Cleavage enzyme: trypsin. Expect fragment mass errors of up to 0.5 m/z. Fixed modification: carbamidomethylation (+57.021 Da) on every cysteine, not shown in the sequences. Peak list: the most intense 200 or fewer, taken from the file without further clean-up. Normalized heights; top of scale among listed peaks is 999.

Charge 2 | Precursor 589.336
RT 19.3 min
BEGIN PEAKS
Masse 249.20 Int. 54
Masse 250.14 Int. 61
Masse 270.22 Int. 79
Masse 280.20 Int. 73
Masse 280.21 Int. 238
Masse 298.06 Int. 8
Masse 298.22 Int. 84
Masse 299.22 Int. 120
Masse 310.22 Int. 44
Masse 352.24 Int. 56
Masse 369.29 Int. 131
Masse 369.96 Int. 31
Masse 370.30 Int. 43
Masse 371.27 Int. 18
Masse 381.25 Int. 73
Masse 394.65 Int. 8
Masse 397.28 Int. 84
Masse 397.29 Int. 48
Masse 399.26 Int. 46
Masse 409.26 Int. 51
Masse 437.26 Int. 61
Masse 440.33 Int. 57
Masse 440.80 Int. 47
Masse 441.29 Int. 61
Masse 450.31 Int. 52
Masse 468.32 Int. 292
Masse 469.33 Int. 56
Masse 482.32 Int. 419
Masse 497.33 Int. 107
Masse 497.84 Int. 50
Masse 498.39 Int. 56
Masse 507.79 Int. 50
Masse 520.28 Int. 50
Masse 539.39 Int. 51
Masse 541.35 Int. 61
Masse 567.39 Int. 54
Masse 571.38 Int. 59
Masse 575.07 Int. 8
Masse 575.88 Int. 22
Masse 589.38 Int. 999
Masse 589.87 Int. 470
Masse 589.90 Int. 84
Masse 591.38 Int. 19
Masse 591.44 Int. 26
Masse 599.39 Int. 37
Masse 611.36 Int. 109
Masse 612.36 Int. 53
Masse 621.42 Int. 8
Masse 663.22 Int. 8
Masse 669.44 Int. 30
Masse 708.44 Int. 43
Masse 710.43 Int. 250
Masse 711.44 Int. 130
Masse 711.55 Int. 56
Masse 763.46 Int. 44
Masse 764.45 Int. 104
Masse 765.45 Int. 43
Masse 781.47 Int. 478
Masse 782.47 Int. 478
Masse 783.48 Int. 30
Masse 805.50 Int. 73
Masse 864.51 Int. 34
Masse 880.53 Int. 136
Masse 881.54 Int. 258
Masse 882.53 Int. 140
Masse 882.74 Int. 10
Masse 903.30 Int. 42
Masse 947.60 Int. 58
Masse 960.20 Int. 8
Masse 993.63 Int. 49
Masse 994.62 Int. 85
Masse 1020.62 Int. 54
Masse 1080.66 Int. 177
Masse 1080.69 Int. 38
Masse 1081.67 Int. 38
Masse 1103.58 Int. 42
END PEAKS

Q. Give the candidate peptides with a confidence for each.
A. PSLVAVEHLGR
Conf.: 98%

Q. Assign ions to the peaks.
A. 482.32 [y4], 611.36 [y5 +E], 710.43 [y6 +V], 781.47 [y7 +A], 880.53 [y8 +V], 440.80 [y8++], 993.63 [y9 +L], 497.33 [y9++], 1080.66 [y10 +S], 298.22 [b3 +PSL], 397.28 [b4 +V], 468.32 [b5 +A], 567.39 [b6 +V], 763.46 [y7-H2O], 764.45 [y7-NH3], 280.21 [b3-H2O], 450.31 [b5-H2O], 270.22 [a3], 369.29 [a4], 539.39 [a6], 805.50 [a8], 469.33 [b5 13C], 612.36 [y5 13C], 711.44 [y6 13C], 765.45 [y7-NH3 13C]

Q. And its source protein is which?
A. Inactive metallocarboxypeptidase ECM14 (ECM14, P38836), residues 139 to 149.